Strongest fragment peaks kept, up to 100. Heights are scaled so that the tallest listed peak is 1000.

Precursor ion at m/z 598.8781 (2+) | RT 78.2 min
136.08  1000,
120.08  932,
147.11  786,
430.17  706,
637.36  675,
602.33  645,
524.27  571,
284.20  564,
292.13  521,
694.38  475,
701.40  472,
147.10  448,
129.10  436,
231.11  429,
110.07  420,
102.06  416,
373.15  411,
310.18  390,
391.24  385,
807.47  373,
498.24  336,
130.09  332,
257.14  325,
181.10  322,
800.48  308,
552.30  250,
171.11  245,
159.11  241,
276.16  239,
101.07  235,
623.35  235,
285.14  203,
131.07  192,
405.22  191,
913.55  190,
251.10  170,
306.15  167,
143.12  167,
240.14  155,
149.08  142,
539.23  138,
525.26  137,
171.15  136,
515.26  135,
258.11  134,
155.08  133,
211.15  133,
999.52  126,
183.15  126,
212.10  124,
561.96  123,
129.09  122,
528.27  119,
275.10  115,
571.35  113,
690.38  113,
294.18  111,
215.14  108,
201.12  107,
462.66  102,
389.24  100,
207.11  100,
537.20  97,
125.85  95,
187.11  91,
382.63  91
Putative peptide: LGLLVVPNPFK
Conf.: high, 99%
Mods: none; Elemental formula: C59H97N13O13; Mass error: +7.3 ppm; Intensity explained: 30%; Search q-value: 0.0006; Measured neutral mass: 1195.742 Da
Explained peaks: {"147.11": "y1", "294.18": "y2", "391.24": "y3", "602.33": "y5", "701.40": "y6", "800.48": "y7", "913.55": "y8", "171.11": "b2", "284.20": "b3", "129.10": "y1-H2O", "130.09": "y1-NH3", "143.12": "a2", "120.08": "immonium F"}

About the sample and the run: organism=Saccharomyces cerevisiae. Sample details: material: mitochondria; genotype: fmp40 deletion; method: Orbitrap Exploris 480, DDA positive mode. Protease for the digest: trypsin. For these spectra the fragmentation method was HCD.